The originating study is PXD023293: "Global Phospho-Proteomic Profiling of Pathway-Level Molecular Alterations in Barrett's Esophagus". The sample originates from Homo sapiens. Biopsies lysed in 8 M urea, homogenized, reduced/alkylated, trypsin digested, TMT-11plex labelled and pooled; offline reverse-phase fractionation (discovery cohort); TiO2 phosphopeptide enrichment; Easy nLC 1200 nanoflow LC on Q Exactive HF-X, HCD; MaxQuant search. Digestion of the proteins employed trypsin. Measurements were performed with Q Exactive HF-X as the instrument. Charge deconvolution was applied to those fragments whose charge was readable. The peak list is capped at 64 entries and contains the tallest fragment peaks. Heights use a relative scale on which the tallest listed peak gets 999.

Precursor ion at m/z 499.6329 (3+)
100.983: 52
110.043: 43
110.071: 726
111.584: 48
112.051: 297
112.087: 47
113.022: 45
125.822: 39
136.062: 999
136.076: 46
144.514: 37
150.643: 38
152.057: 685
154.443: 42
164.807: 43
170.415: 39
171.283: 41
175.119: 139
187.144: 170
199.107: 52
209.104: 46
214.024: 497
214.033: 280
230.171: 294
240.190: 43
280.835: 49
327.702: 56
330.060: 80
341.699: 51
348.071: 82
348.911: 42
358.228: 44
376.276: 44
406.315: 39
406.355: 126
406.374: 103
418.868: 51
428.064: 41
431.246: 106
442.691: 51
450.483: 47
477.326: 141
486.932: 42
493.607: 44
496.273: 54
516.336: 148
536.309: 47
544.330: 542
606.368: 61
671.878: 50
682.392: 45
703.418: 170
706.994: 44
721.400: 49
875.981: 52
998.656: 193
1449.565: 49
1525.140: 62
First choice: [TMT6plex]-SNLHLPETK[TMT6plex]
Probability: 0.99
Could also be: none
PTMs: a TMT 6/10/11-plex tag on the N-terminus and a TMT 6/10/11-plex tag on K9
Formula: C61[13C]8H115N15[15N]2O19
Calculated monoisotopic mass: 1495.8764 Da
Explained intensity: 29%
Bond coverage: 6 of 8
Protein's organism: Homo sapiens
Observed mass: 1495.877 Da
Identified fragments:
110.07: immonium H
230.17: intact tag
376.28: y1
431.25: b2
477.33: y2
516.34: a3
544.33: b3
606.37: y3
703.42: y4